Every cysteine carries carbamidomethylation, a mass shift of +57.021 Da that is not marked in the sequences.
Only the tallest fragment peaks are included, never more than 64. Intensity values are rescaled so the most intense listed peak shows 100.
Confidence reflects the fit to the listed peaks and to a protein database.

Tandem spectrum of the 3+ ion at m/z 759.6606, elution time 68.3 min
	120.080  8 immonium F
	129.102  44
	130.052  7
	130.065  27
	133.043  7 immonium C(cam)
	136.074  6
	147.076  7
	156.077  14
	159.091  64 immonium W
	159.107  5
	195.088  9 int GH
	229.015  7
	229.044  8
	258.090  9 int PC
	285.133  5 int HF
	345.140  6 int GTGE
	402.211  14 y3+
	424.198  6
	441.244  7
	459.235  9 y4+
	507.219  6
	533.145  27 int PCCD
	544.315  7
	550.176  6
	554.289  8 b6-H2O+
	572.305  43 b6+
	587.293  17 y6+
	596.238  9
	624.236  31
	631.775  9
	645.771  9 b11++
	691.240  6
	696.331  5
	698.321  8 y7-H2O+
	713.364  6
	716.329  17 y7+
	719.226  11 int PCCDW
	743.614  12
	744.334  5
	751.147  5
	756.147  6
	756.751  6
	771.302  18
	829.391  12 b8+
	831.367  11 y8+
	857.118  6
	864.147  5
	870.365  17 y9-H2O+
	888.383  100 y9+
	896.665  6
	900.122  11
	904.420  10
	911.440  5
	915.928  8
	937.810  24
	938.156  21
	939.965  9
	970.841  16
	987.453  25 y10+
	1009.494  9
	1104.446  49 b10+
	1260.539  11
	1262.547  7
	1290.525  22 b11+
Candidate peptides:
  KVGTGEPCCDWVGDEGAGHFV (99%)
Formula: C97H141N27O33S2 | Error: -1.2 ppm | Share of listed intensity explained: 55% | Cleavages seen: 10 of 20 | Protein's organism: Homo sapiens | Observed mass: 2275.960 Da

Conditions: Species: Homo sapiens. Sample details: material: frontal cortex; clinical group: Alzheimer's disease. The peptides result from digestion with Lys-N. Instrument: Orbitrap Eclipse, HCD.